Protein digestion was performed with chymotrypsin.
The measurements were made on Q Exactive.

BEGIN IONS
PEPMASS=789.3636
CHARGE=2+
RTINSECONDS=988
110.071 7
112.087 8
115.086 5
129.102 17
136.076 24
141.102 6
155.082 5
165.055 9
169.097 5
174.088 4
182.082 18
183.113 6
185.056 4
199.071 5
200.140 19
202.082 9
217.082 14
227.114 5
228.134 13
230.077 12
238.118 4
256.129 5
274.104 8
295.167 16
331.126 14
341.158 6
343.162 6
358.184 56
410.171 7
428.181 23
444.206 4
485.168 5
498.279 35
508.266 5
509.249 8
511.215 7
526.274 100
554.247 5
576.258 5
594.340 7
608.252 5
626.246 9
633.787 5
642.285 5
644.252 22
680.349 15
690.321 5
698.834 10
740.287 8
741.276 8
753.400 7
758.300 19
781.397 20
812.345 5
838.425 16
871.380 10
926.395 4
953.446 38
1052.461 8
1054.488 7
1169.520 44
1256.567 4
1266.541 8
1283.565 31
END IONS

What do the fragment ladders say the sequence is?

With a charge of 2+, the precursor at m/z 789.3636 amounts to 1576.713 Da as a neutral molecule.

y ions in order from the C-terminus, measured from water plus a proton (19.018):
y1 182.082: +163.064 = Y
y2 295.167: +113.085 = L/I
y 1052.461: +757.294 = a gap, left open
How far from the last y ion to MH+? 525.26 = a gap, left open

b series | from N-terminus | start H+ (1.007):
b2 202.082: +201.075 = tentatively N + S, order unknown
b3 358.184: +156.102 = R
b5 526.274: +168.090 = tentatively A + P, order unknown
b7 680.349: +154.075 = tentatively G + P, order unknown
b8 781.397: +101.048 = T
b9 838.425: +57.028 = G
b10 953.446: +115.021 = D
b11 1054.488: +101.042 = T
b12 1169.520: +115.032 = D
b13 1283.565: +114.045 = N
Step from the last b ion to MH+ less water: 276.14 = tentatively L/I + Y, order unknown

Partial sequence: <201.075>R<168.090><154.075>TGDTDNLY. Mass does not tell L from I, so L stands for either.

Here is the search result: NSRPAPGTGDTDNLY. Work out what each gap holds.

201.075 Da is NS, whose residues add up to 201.075.
168.090 Da is PA, whose residues add up to 168.090.
154.075 Da is PG, whose residues add up to 154.074.
Whole peptide: calculated 1576.712 Da, measured 1576.713.

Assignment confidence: firm
Marked peaks: 112.087 imm(R-17), 136.076 imm(Y), 141.102 internal PA-28, 155.082 internal PG, 169.097 internal PA, 174.088 a2, 182.082 y1, 185.056 b2-17, 199.071 internal DT-18, 200.140 internal NL-28, 202.082 b2, 217.082 internal DT, 228.134 internal NL, 230.077 internal DN, 238.118 internal PGT-18, 256.129 internal PGT, 274.104 internal TGD, 295.167 y2, 331.126 internal TDN, 341.158 b3-17, 343.162 internal DNL, 358.184 b3, 428.181 internal PGTGD, 498.279 a5, 508.266 b5-18, 509.249 b5-17, 526.274 b5, 576.258 b12-18(2+), 608.252 y5-17, 642.285 b13(2+), 680.349 b7, 690.321 b14-17(2+), 698.834 b14(2+), 753.400 a8, 781.397 b8, 838.425 b9, 953.446 b10, 1052.461 y10, 1054.488 b11, 1169.520 b12, 1266.541 b13-17, 1283.565 b13